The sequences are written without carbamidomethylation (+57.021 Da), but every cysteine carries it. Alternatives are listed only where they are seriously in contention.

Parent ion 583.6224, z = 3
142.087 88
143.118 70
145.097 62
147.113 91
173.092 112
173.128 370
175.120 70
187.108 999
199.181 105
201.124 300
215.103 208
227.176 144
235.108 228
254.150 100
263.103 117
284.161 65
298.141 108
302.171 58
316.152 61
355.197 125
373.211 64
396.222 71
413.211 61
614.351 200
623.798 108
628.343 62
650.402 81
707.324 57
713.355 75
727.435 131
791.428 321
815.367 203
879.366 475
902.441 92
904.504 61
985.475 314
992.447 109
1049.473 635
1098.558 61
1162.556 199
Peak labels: 147.113 -> y1, 413.211 -> y3, 707.324 -> y5, 879.366 -> y7, 992.447 -> y8, 1049.473 -> y9, 1162.556 -> y10, 215.103 -> b2, 316.152 -> b3, 815.367 -> y7-CH4SO, 985.475 -> y9-CH4SO, 1098.558 -> y10-CH4SO, 298.141 -> b3-H2O, 187.108 -> a2, 145.097 -> internal TA-CO, 173.092 -> internal TA, 173.128 -> internal VT-CO, 201.124 -> internal VT, 284.161 -> internal TVT-H2O, 302.171 -> internal TVT, 373.211 -> internal TVTA
Proposed peptides:
* DVTVTAIGIGDM[Oxidation]FHEK - 99%
Modifications: oxidation on M12 | Chemical formula: C76H121N19O26S | Calculated mass: 1747.8451 Da | Intensity explained: 67% | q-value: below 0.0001 | Source protein: Collagen alpha-2(VI) chain (COL6A2, P12110) | Residues: 751-766

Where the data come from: This sample is of Homo sapiens origin. Sample details: material: laser-microdissected glomeruli (FFPE kidney biopsy); clinical group: C3 glomerulonephritis. The digest was prepared with trypsin.